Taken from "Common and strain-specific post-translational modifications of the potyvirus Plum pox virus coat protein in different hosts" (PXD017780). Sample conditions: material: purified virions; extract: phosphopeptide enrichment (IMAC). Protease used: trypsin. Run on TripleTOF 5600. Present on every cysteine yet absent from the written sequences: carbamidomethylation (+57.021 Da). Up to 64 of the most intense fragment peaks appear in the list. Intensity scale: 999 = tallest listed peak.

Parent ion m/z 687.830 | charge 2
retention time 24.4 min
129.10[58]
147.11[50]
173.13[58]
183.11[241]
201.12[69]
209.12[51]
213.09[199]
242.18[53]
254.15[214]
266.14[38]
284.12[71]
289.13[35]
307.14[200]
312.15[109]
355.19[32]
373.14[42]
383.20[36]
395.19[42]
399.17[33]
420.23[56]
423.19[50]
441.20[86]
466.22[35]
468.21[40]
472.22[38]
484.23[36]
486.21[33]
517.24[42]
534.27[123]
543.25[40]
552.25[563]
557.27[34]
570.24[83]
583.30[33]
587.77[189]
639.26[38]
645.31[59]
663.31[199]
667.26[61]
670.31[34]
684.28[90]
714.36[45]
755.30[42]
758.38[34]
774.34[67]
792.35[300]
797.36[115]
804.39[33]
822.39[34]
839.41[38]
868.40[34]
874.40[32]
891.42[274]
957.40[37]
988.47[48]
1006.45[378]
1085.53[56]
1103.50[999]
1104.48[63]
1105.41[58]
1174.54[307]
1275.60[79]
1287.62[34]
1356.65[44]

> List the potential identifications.
* VTAPDVEENICK 99%

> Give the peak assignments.
y9 1103.50; y9^2 552.25; y8 1006.45; y10 1174.54; y6 792.35; y7 891.42; b2-H2O 183.11; b3-H2O 254.15; y2 307.14; int PD 213.09; y5 663.31; y10^2 587.77; y4 534.27; int PDV 312.15; int PDVEEN 684.28; int PDVE 441.20; int PDVEE 570.24; y11 1275.60; int APD 284.12; b2 201.12; y6-H2O 774.34; y5-H2O 645.31; y1-H2O 129.10; a2 173.13; y3 420.23; y1 147.11; int EEN 373.14; y4-NH3 517.24; y9-H2O^2 543.25; b5 484.23; b5-H2O 466.22; b6 583.30; y7-NH3 874.40

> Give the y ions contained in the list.
y1, y2, y3, y4, y5, y6, y7, y8, y9, y10 and y11.

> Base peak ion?
m/z 1103.50 is due to y9, that is, the last 9 residues (PDVEENICK), charge 1+.